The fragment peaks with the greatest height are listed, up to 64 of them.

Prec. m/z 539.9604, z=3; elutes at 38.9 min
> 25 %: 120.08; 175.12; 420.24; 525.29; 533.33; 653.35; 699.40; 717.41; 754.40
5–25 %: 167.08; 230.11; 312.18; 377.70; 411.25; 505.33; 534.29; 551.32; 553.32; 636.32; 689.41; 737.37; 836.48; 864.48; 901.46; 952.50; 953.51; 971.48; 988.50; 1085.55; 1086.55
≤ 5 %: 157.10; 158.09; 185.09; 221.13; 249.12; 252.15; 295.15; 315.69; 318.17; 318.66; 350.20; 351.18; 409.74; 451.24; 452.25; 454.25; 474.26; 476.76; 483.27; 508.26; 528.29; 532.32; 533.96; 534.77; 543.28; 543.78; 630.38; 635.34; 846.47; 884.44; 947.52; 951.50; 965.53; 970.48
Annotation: 120.08 = imm F | 157.10 = internal-PS-CO | 158.09 = y1-NH3 | 167.08 = internal-PS-H2O | 175.12 = y1 | 185.09 = internal-PS | 221.13 = internal-FT-CO | 230.11 = internal-TQ | 249.12 = internal-FT | 295.15 = y2-NH3 | 312.18 = y2 | 318.66 = y5-NH3(2+) | 351.18 = internal-NVH | 377.70 = y6(2+) | 411.25 = y3 | 420.24 = b1 | 451.24 = y7(2+) | 505.33 = a2 | 508.26 = y4-NH3 | 525.29 = y4 | 533.33 = b2 | 533.96 = precursor-H2O(3+) | 543.28 = y9(2+) | 543.78 = y9(2+)+i | 630.38 = b3 | 636.32 = y5-NH3 | 653.35 = y5 | 689.41 = a4 | 699.40 = b4-H2O | 717.41 = b4 | 737.37 = y6-NH3 | 754.40 = y6 | 836.48 = a5 | 846.47 = b5-H2O | 864.48 = b5 | 884.44 = y7-NH3 | 901.46 = y7 | 947.52 = b6-H2O | 965.53 = b6 | 970.48 = y8-H2O | 971.48 = y8-NH3 | 988.50 = y8 | 1085.55 = y9 | 1086.55 = y9+i
Top candidate: [+304.2071]-DLPSFTQNVHR
Conf.: 0.99
Modified residues: a TMTpro tag on the N-terminus | Chemical formula: C65[13C]7H113N19[15N]2O21 | Precursor mass error: -0.1 ppm | Intensity explained: 89% | Backbone bonds with an ion: 10 of 10 | Protein: Exportin-6 (Xpo6, Q924Z6) | Location: 1093-1103 | Neutral mass: 1616.859 Da

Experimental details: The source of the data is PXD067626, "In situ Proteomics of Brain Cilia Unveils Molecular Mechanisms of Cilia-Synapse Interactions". The origin of the sample is Mus musculus. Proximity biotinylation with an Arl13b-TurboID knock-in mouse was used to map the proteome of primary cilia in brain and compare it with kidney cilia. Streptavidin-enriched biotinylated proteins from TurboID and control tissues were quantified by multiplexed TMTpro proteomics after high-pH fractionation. Conditions of this sample: extract: streptavidin-enriched biotinylated proteins; fraction: fraction 7. Protein cleavage by trypsin. Frag. method: HCD.